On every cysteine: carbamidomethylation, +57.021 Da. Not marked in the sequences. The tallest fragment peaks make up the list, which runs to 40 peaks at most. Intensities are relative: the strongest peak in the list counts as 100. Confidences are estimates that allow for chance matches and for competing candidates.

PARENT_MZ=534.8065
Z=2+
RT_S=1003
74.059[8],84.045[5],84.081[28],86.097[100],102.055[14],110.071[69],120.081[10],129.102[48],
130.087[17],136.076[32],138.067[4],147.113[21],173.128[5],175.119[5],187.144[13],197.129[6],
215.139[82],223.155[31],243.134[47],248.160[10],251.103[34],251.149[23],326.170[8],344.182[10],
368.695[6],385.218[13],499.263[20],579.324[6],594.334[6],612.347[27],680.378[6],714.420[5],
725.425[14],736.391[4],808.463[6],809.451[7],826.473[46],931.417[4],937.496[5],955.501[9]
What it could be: {"LETLLNHTK": "99%"}
PTMs: none | Error: +0.9 ppm | Backbone bonds with an ion: 7 of 8 | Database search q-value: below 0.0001 | Protein match: Transketolase-like pyrimidine-binding domain-containing protein (SMACR_04160, A0A8S8ZP83) | Residues: 408-416 | Taxon: Sordaria macrospora | Measured neutral mass: 1067.598 Da
Matched peaks:
ion	m/z
imm(T)	74.059
imm(E-H2O)	84.045
imm(K-NH3)	84.081
imm(L/I)	86.097
imm(E)	102.055
imm(H)	110.071
y1-H2O	129.102
y1-NH3	130.087
y1	147.113
a2	215.139
b2	243.134
y2	248.160
b3-H2O	326.170
b3	344.182
y3	385.218
y4	499.263
y5-H2O	594.334
y5	612.347
y6	725.425
y7-H2O	808.463
y7-NH3	809.451
y7	826.473
y8-H2O	937.496

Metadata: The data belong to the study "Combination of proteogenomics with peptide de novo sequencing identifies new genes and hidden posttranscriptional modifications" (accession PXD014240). The sample was obtained from Sordaria macrospora. Sample details: strain: R19027 (wild type); genotype: wild type; genome: PRJNA391581; material: mycelium; time: 7 days; medium: BMM liquid medium; method: trypsin digestion, pH 8. Protease used: trypsin.